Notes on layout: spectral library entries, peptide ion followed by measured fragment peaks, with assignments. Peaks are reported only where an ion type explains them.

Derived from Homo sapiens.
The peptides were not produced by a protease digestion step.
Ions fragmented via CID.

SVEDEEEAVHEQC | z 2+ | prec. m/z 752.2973
516.188;100 y4
560.223;18 b5
615.254;21 y5
686.292;30 y6
691.785;32 b12++
815.345;17 y7
889.333;15 b8
970.419;17 b9-H2O
988.411;59 b9
1188.457;20 y10
How sure: very strong

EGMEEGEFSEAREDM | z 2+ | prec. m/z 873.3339
429.146;18 b4-H2O
550.232;86 y4
558.181;43 b5-H2O
615.200;23 b6-H2O
621.262;76 y5
741.297;21 b13++
744.248;56 b7-H2O
750.302;45 y6
798.807;59 b14++
837.341;94 y7
891.310;19 b8-H2O
984.411;100 y8
1113.443;32 y9
1170.475;94 y10
1299.517;50 y11
How sure: very strong

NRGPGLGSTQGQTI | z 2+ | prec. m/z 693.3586
233.147;12 y2
271.150;14 b2
328.172;9 b3
400.222;7 y4-H2O
568.278;15 b12-H2O++
568.782;20 b12-NH3++
577.292;33 b12++
595.336;45 b6
618.806;51 b13-H2O++
627.815;48 b13++
636.338;8 y13++
652.347;12 b7
684.354;100 prec-H2O++
739.378;11 b8
773.365;9 y8-H2O
791.391;23 y8
840.437;8 b9
968.489;42 b10
1025.506;8 b11
1026.514;8 b11 M+1
1115.566;15 y12
1153.566;22 b12
How sure: very strong